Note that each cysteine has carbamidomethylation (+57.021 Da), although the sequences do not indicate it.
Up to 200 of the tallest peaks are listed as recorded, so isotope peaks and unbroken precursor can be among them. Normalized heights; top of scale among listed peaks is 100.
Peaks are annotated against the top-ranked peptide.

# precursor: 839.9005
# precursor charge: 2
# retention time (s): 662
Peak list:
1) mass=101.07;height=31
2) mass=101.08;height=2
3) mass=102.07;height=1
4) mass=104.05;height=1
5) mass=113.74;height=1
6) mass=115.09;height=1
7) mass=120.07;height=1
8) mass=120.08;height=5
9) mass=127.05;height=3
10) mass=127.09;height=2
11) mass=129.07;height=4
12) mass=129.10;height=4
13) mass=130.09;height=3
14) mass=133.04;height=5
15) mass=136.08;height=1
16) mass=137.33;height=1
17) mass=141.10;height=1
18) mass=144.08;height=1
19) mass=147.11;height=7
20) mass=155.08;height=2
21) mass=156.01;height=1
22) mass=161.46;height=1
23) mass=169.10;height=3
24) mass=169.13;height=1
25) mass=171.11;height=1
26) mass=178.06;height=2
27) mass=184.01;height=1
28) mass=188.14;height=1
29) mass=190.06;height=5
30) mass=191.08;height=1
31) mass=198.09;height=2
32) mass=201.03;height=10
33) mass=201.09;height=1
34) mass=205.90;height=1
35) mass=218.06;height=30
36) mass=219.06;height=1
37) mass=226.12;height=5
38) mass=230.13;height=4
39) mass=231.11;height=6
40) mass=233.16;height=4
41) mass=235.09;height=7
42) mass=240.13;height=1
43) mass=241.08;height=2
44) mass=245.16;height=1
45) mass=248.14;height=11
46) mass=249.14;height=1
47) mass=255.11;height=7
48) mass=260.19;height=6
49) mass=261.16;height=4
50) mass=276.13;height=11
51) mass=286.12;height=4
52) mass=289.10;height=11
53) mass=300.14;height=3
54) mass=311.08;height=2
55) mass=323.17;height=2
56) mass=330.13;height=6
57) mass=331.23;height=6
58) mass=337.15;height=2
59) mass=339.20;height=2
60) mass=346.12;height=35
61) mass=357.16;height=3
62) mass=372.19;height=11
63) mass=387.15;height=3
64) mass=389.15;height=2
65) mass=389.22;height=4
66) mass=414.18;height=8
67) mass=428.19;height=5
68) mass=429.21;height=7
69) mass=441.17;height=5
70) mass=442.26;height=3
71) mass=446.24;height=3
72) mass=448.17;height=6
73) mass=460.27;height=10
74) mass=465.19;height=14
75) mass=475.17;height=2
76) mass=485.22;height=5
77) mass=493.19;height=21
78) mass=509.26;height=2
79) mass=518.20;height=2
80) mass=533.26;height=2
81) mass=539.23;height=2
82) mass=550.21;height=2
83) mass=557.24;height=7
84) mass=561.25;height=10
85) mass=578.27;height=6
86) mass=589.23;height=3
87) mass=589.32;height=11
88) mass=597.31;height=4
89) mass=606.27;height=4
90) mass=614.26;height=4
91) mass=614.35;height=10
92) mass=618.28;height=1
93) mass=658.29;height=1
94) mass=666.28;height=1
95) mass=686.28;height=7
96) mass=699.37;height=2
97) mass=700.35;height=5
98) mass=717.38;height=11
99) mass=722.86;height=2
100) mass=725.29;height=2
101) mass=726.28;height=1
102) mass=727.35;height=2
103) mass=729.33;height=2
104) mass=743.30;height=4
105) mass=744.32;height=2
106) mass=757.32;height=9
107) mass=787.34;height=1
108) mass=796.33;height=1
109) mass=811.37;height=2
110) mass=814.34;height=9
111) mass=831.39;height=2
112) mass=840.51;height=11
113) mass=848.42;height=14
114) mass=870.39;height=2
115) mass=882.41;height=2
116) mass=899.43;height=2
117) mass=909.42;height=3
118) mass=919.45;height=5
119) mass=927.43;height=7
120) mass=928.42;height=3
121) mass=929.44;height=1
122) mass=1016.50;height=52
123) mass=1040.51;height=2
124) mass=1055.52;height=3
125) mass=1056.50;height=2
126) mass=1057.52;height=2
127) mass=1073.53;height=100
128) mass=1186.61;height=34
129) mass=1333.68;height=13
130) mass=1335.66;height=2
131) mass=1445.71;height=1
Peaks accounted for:
mz,ion
1073.53,y10
1016.50,y9
346.12,b3
1186.61,y11
101.07,Imm-Q
218.06,b2
493.19,b4
465.19,a4
848.42,y7
1333.68,y12
589.32,y5
248.14,internal-QF-CO
289.10,internal-CQ
717.38,y6
276.13,internal-QF
460.27,y4
686.28,internal-PAMQEE
557.24,internal-PAMQE
147.11,y1
331.23,y3
260.19,y2
578.27,a5
190.06,a2
133.04,Imm-C(cam)
919.45,y8
700.35,y6-NH3
226.12,internal-GPA
120.08,Imm-F
261.16,internal-FL
606.27,b5
233.16,internal-FL-CO
389.22,internal-QFL
129.10,y1-H2O
130.09,y1-NH3
387.15,internal-QEE
1055.52,y10-H2O
442.26,y4-H2O
446.24,internal-QFLG
300.14,internal-PAM
169.10,internal-PA
357.16,internal-GPAM
699.37,y6-H2O
389.15,internal-MQE
475.17,b4-H2O
339.20,internal-LGPA
722.86,y13-NH3++
155.08,internal-GP
1056.50,y10-NH3
127.09,internal-GP-CO
201.09,internal-EA
219.06,b2 13C
141.10,internal-PA-CO
102.07,Imm-Q 13C
171.11,internal-LG
249.14,internal-QF-CO 13C
104.05,Imm-M
First choice: GCQFLGPAMQEEALK, 0.99
Modified residues: only the fixed ones; Chemical formula: C72H115N19O23S2; Precursor error: +0.6 ppm; Share of listed intensity explained: 69%; Order not shown by the fragments: G1-C2

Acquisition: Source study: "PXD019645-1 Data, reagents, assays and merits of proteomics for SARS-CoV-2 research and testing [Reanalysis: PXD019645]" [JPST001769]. Enzymatic digestion was performed using trypsin. These spectra were measured on Orbitrap Fusion Lumos.